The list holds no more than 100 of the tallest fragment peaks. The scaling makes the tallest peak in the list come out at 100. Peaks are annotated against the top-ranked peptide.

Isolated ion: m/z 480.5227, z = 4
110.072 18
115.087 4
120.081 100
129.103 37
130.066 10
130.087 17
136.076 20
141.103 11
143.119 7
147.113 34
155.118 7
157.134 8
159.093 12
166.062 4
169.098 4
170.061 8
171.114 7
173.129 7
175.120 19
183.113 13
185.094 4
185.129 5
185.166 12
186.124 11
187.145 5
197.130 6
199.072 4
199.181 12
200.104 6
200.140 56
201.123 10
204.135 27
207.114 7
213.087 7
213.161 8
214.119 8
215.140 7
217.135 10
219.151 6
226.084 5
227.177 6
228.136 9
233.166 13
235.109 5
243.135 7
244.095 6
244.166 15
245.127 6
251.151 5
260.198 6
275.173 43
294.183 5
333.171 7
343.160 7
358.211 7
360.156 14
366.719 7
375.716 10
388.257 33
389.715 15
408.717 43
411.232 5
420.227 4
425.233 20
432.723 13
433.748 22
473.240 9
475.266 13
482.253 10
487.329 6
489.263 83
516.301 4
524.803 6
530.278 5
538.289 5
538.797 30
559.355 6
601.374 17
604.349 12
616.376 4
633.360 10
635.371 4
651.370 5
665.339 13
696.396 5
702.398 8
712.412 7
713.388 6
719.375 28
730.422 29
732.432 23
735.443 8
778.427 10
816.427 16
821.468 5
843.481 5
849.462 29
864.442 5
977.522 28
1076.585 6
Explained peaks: 110.072 is immonium H, 129.103 is y1-H2O, 130.087 is y1-NH3, 147.113 is y1, 186.124 is y2-H2O, 204.135 is y2, 244.166 is y5++, 251.151 is b2, 275.173 is y3, 333.171 is b5++, 343.160 is ENV internal, 388.257 is y4, 389.715 is b6++, 425.233 is b7++, 487.329 is y5, 489.263 is b8++, 530.278 is b9-NH3++, 538.797 is b9++, 601.374 is y6, 665.339 is b5, 713.388 is y7-NH3, 730.422 is y7, 778.427 is b6, 821.468 is a7, 849.462 is b7, 977.522 is b8, 1076.585 is b9
What it could be:
#1 IHREEIAQVLENVIAGK (very strong, 99%)
Mods: none
Calculated monoisotopic mass: 1918.0636 Da
Error: -1.0 ppm
Share of listed intensity explained: 41%
Cleavages seen: 13 of 16
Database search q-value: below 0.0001

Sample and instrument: Peptides were produced with trypsin as the protease. Fragmentation by HCD.